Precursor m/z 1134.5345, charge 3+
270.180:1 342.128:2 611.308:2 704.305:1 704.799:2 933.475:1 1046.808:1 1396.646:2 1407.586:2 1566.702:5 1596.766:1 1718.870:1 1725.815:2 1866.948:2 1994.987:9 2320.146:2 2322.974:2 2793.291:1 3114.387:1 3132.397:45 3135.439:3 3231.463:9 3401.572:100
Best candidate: GIVPEDPTLRPASEAGQFEPEVEEEEEDFR - 60%; or something unlisted - 40%
Identified fragments: b3 (270.180) | int PED (342.128) | b6 (611.308) | y11^2 (704.305) | b18^2 (933.475) | y11 (1407.586) | y27^2 (1566.702) | b17 (1718.870) | b19 (1994.987) | b22 (2320.146) | y27-H2O (3114.387) | y27 (3132.397) | y28 (3231.463) | precursor (3401.572)

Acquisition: Sample: Caulobacter vibrioides NA1000. Sample details: strain: NA1000; material: whole cells. Enzyme used for proteolysis: trypsin. Data were collected on timsTOF Pro.